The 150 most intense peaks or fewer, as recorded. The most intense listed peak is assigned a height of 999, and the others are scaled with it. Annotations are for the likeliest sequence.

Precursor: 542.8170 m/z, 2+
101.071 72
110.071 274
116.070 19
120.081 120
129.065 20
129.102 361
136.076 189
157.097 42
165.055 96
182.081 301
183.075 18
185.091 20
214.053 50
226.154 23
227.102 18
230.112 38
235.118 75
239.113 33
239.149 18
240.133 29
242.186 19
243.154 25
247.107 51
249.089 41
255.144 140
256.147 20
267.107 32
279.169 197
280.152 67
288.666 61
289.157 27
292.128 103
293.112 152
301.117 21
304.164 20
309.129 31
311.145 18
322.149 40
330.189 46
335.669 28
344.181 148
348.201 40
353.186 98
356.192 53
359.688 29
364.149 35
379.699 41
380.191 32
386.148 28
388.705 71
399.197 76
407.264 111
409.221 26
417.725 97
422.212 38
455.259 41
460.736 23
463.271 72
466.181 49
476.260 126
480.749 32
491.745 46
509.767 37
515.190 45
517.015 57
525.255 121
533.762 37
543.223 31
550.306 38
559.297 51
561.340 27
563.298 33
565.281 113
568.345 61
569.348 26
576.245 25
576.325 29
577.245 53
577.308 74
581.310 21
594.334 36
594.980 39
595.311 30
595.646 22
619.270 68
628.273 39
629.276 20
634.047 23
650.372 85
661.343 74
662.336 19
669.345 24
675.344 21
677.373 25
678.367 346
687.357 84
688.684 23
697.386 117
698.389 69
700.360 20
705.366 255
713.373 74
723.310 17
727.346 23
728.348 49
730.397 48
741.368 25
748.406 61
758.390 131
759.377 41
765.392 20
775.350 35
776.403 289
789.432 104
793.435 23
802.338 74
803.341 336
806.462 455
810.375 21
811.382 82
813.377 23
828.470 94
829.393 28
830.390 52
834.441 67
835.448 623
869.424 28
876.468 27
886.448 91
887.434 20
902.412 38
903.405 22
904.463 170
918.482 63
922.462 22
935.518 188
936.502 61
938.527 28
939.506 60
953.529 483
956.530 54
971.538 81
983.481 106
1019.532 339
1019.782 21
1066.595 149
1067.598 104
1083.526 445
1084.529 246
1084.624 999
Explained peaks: Imm-Q = 101.071 | Imm-H = 110.071 | Imm-F = 120.081 | b2-H2O = 239.149 | b2-NH3 = 240.133 | y2 = 279.169 | NGH internal = 309.129 | y3 = 407.264 | NGHI internal = 422.212 | b5 = 565.281 | a6 = 650.372 | b6-NH3 = 661.343 | b6 = 678.367 | b7-NH3 = 789.432 | b7 = 806.462 | y7 = 828.470 | b8-H2O = 935.518 | b8-NH3 = 936.502 | y8-NH3 = 939.506 | b8 = 953.529 | y8 = 956.530 | prec = 1084.624
Possible sequences:
1. KQNGHIKFL - 99%
Calculated monoisotopic mass: 1083.6189 Da | Mass error: +0.5 ppm | Bonds covered: 6 of 8 | Measured neutral mass: 1083.619 Da
Apparently also in the isolation window: TM(+15.99)HELVTHV [z=2] - b2 = 249.089 | y2 = 255.144 | y3 = 356.192 | b3 = 386.148 | y4 = 455.259 | b4 = 515.190 | y5 = 568.345 | b5 = 628.273 | y6 = 697.386 | b6 = 727.346 | y7 = 834.441

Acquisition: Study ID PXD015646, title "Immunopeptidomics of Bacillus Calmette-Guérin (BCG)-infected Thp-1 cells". The sample: organism: Homo sapiens infected with Mycobacterium bovis BCG; strain: THP-1; material: macrophage-like cells (PMA-differentiated); treatment: infection with BCG-GFP; extract: HLA class I-bound peptides (W6/32 immunoprecipitation); fraction: pooled odd HPLC fractions. The experiment did not involve protease digestion of the sample. Which instrument? Orbitrap Fusion Lumos.